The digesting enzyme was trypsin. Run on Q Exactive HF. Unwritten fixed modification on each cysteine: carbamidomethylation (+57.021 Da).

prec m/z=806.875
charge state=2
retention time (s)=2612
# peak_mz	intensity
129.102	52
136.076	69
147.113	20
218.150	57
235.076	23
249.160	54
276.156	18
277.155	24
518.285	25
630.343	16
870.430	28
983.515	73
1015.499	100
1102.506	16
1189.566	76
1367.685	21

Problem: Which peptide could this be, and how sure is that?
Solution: IYM(ox)SSPDVGELEEK
Chance of being right: 99%
Competing matches: n/a

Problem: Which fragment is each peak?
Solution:
ion	m/z
y1	147.113
y2	276.156
y4	518.285
y9	1015.499
y11	1189.566
b2	277.155
y1-18	129.102
a2	249.160
int(M(ox)S)	235.076
imm(Y)	136.076

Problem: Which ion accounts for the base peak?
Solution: m/z 1015.499 is identified as y9, representing the last 9 residues (PDVGELEEK), charge 1+.

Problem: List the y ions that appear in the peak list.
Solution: y1, y2, y4, y9 and y11.